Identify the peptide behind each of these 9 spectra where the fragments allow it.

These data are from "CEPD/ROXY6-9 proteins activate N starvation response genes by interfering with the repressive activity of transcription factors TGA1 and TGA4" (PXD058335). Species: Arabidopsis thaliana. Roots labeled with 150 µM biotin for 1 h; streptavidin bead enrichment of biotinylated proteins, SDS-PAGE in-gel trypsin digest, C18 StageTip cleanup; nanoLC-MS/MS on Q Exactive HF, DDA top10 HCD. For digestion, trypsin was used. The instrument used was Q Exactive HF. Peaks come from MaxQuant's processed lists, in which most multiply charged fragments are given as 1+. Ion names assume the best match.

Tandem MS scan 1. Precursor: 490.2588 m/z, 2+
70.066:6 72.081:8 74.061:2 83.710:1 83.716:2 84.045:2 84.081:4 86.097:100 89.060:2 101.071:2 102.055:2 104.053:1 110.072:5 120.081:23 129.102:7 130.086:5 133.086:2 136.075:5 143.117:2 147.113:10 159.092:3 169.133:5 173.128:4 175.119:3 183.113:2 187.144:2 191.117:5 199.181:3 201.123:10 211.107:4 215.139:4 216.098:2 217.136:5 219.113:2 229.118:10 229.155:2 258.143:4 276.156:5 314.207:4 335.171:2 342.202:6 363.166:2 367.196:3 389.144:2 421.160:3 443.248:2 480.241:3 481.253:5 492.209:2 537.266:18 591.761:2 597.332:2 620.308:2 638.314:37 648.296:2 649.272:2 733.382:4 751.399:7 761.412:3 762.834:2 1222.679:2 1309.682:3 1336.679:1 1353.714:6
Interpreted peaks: 74.06 imm. T; 84.05 imm. E-H2O; 84.08 imm. K-NH3; 86.10 imm. L/I; 102.06 imm. E; 120.08 imm. F; 129.10 y1-H2O; 130.09 y1-NH3; 147.11 y1; 187.14 LT-CO internal; 201.12 a2; 211.11 b2-H2O; 215.14 LT internal; 216.10 TGG internal; 229.12 b2; 258.14 y2-H2O; 276.16 y2; 314.21 a3; 342.20 b3; 363.17 TGGF internal; 367.20 y7-H2O²⁺; 443.25 b4; 480.24 y4; 481.25 prec-H2O²⁺; 537.27 y5; 620.31 y6-H2O; 638.31 y6; 733.38 y7-H2O; 751.40 y7
Leading candidate: [Formyl]-SLLTGGFEK, probability 75% or S[Formyl]LLTGGFEK, probability 15%
The fragments leave the site open.
Neutral mass: 978.503 Da

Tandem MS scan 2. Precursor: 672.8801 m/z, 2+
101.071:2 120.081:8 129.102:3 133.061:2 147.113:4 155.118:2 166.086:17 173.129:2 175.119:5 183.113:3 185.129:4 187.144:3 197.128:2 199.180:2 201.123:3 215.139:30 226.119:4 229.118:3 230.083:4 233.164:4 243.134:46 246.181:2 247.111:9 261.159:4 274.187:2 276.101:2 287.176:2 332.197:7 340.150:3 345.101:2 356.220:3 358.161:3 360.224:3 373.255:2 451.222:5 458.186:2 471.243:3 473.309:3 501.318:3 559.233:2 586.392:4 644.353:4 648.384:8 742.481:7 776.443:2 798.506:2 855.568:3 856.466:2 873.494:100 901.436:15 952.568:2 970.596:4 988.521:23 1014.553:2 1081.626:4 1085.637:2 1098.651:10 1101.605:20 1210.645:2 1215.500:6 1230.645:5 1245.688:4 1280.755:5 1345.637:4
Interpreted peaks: 101.07 imm. Q; 129.10 y1-H2O; 147.11 y1; 183.11 b2-CH4SO; 246.18 y2; 247.11 b2; 360.22 y3; 473.31 y4; 586.39 y5; 742.48 y7; 855.57 y8; 970.60 y9; 1081.63 y10-NH3; 1098.65 y10; 1245.69 y11
Leading candidate: VM[Oxidation]QS[Formyl]LGVLLNVK, probability 40%
Neutral mass: 1343.746 Da

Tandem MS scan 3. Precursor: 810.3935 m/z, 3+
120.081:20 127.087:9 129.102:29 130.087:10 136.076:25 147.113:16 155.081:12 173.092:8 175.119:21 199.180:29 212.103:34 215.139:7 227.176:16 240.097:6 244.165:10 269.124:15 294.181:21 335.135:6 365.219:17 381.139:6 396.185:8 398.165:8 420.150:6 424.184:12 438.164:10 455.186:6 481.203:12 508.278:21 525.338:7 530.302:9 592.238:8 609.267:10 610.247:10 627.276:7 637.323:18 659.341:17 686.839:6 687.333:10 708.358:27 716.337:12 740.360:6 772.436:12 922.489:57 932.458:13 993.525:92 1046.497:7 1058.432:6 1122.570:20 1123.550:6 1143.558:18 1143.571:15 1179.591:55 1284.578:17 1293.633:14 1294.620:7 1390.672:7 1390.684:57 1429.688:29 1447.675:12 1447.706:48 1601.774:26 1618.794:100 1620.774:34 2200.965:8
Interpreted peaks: 175.12 y1; 199.18 a2; 227.18 b2; 530.30 y4; 659.34 y5; 772.44 y6; 932.46 y7; 1046.50 y8; 1143.56 y9; 1284.58 b11; 2200.97 y18
Leading candidate: ILEC[Carbamidomethyl]TNHLSTDPNC[Carbamidomethyl]LENLQR selected as M+2, probability 90%
Cleavages seen: 8 of 19
Neutral mass: 2428.159 Da (M+2 peak)

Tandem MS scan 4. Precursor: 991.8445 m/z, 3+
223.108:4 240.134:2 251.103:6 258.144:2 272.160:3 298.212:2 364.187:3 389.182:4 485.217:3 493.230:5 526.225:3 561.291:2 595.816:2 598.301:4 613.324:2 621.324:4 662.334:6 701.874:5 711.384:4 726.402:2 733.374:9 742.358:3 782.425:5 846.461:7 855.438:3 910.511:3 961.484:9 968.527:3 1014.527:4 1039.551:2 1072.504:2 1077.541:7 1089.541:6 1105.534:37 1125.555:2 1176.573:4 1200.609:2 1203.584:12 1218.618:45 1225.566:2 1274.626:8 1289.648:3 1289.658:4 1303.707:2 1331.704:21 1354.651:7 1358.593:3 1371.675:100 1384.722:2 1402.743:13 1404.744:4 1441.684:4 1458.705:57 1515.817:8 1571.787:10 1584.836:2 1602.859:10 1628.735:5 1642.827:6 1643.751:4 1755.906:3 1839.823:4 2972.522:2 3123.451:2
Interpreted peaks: 223.11 a2; 240.13 EK-H2O internal; 251.10 b2; 258.14 EK internal; 272.16 AIS internal; 298.21 ILA internal; 364.19 b3; 485.22 PNC[Carbamidomethyl]I internal; 493.23 b4; 526.23 PANQD internal; 561.29 y5; 598.30 PNC[Carbamidomethyl]II internal; 621.32 b5; 662.33 y6; 701.87 b12²⁺; 711.38 PNC[Carbamidomethyl]IIL internal; 733.37 y7; 846.46 y8; 961.48 y9; 1077.54 a9; 1089.54 y10; 1105.53 b9; 1200.61 b10-H2O; 1203.58 y11; 1218.62 b10; 1274.63 y12; 1303.71 a11; 1331.70 b11; 1354.65 y13-NH3; 1371.68 y13; 1384.72 b12-H2O; 1402.74 b12; 1441.68 y14-NH3; 1458.71 y14; 1515.82 b13; 1571.79 y15; 1584.84 b14-H2O; 1602.86 b14; 1642.83 y16; 1755.91 y17
Leading candidate: SYIEKPNC[Carbamidomethyl]IILAISPANQDLATS[Formyl]DAIK, probability 80%
Neutral mass: 2972.512 Da

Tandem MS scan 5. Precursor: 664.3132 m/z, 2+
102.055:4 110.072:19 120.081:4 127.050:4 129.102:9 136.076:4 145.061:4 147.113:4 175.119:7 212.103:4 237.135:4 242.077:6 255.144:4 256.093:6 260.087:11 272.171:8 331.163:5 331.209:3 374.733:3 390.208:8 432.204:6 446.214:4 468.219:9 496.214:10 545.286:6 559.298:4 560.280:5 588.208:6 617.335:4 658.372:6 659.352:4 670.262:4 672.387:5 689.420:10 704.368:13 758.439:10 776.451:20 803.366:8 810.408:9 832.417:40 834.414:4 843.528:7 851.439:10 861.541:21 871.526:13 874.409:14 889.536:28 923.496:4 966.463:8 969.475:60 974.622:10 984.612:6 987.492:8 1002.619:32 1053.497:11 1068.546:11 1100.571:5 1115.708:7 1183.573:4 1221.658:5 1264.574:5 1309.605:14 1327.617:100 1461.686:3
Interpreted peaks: 110.07 imm. H; 127.05 b2-H2O; 145.06 b2; 175.12 y1; 242.08 b3-H2O; 255.14 y2-NH3; 260.09 b3; 272.17 y2; 432.20 y3; 468.22 a5; 496.21 b5; 545.29 y4; 658.37 y5; 670.26 b6; 832.42 y6; 969.48 y7; 1068.55 y8; 1183.57 y9; 1327.62 prec
Leading candidate: GSDVHC[Propionamide]ILC[Carbamidomethyl]PR, probability 90%
Cleavages seen: 9 of 10
Neutral mass: 1326.612 Da

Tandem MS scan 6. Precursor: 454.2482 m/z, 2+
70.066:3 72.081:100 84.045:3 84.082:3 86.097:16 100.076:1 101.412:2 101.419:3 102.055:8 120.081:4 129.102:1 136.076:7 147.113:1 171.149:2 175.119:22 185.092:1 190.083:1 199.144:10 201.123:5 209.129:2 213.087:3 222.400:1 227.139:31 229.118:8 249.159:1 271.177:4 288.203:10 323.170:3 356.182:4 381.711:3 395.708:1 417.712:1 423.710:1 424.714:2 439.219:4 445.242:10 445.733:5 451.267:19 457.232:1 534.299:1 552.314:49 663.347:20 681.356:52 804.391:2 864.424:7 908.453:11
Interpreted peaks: 72.08 imm. V; 84.05 imm. E-H2O; 86.10 imm. L/I; 100.08 a1; 102.06 imm. E; 136.08 imm. Y; 175.12 y1; 199.14 a2; 201.12 VE-CO internal; 209.13 b2-H2O; 227.14 b2; 229.12 VE internal; 271.18 y2-NH3; 288.20 y2; 356.18 b3; 381.71 y6-H2O²⁺; 439.22 b4-H2O; 445.24 prec-H2O²⁺; 445.73 prec-NH3²⁺; 451.27 y3; 457.23 b4; 534.30 y4-H2O; 552.31 y4; 663.35 y5-H2O; 681.36 y5
Leading candidate: [Formyl]-VVETYIR, probability 85%
Cleavages seen: 5 of 6
Neutral mass: 906.482 Da

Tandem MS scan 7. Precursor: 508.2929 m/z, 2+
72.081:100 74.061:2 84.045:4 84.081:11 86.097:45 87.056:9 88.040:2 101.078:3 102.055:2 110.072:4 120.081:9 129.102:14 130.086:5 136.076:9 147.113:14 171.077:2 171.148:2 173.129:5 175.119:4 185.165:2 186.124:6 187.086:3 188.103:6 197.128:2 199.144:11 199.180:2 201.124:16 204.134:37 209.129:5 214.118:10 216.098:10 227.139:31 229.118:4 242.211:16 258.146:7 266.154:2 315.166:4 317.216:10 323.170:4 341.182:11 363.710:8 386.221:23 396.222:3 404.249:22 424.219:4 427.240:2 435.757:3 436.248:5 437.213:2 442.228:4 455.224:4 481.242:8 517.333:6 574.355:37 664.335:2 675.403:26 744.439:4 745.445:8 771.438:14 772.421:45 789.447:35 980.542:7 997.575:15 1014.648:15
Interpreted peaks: 72.08 imm. V; 74.06 imm. T; 84.08 imm. K-NH3; 86.10 imm. L/I; 87.06 imm. N; 129.10 y1-H2O; 130.09 y1-NH3; 147.11 y1; 173.13 LS-CO internal; 186.12 y2-H2O; 188.10 NT-CO internal; 199.14 a2; 201.12 LS internal; 204.13 y2; 209.13 b2-H2O; 214.12 VN internal; 216.10 NT internal; 227.14 b2; 258.15 GLS internal; 315.17 VNT internal; 317.22 y3; 323.17 b3-H2O; 341.18 b3; 386.22 y8-H2O²⁺; 404.25 y4; 424.22 b4-H2O; 435.76 y9-H2O²⁺; 436.25 y9-NH3²⁺; 442.23 b4; 481.24 b5-H2O; 517.33 y5; 574.36 y6; 675.40 y7; 771.44 y8-H2O; 772.42 y8-NH3; 789.45 y8
Leading candidate: [Formyl]-VVNTGLSIGK, probability 85%
Cleavages seen: 8 of 9
Neutral mass: 1014.571 Da

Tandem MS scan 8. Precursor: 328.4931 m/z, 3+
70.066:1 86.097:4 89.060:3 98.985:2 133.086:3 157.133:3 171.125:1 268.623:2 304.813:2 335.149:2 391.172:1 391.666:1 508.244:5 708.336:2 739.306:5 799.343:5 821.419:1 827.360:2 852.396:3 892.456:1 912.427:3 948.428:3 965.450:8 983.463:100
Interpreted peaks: 86.10 imm. L/I; 157.13 a2; 304.81 y7³⁺; 335.15 y2; 391.17 y6-H2O²⁺; 391.67 y6-NH3²⁺; 799.34 y6; 912.43 y7; 983.46 prec
Leading candidate: AIALELC[Carbamidomethyl]R plus a calcium ion in place of two protons (+37.947 Da), site not determined, probability 40%
Neutral mass: 982.457 Da

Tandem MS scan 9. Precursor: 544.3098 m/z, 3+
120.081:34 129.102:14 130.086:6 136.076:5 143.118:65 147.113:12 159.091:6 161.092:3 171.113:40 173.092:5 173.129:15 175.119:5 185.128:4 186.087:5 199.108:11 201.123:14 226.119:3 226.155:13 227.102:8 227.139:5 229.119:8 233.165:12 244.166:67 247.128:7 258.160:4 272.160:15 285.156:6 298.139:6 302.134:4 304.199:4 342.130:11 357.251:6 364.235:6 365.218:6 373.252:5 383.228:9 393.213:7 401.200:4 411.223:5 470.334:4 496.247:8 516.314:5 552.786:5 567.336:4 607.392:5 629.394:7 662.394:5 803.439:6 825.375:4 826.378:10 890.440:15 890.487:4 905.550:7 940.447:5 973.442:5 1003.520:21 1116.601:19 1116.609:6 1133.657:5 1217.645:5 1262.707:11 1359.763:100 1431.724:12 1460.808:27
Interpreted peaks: 129.10 y1-H2O; 130.09 y1-NH3; 143.12 a2; 147.11 y1; 171.11 b2; 185.13 AL internal; 186.09 NA internal; 199.11 TP internal; 201.12 DI-CO internal; 226.16 y2-H2O; 227.10 PE internal; 227.14 y2-NH3; 229.12 DI internal; 244.17 y2; 272.16 b3; 304.20 y5²⁺; 342.13 PED internal; 357.25 y3; 364.24 LHL internal; 470.33 y4; 567.34 y10²⁺; 607.39 y5; 905.55 y8; 1133.66 y10; 1262.71 y11; 1359.76 y12; 1460.81 y13
Leading candidate: GITPEDINALHLIPK, probability 99%
Cleavages seen: 10 of 14
Neutral mass: 1629.908 Da